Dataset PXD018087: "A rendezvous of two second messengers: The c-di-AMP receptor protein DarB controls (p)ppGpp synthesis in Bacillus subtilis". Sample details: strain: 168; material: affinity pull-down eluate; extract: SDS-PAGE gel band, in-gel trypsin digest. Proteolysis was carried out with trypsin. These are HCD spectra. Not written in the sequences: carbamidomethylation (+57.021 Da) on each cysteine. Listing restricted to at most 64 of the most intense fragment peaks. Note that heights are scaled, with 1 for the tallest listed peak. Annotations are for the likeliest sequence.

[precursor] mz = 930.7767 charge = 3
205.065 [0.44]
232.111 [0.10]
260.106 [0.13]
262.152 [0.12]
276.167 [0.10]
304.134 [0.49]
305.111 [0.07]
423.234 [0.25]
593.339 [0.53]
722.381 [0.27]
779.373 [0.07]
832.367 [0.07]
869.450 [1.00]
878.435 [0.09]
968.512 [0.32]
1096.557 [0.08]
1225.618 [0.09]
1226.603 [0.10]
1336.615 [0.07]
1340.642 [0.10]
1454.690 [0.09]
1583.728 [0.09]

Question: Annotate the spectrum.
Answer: y(2) (276.167), y(3) (423.234), y(5) (593.339), y(6) (722.381), y(7) (869.450), y(8) (968.512), y(10) (1225.618), y(11) (1340.642), y(12) (1454.690), y(13) (1583.728), b(2) (205.065), b(3) (304.134), b(12) (1336.615), b(8)-NH3 (832.367), internal VC-CO (232.111), internal VC (260.106)

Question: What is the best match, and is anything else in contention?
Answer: GM[+15.9949]VINNGFVCVENDEQVFEGIFTR
Assignment confidence: high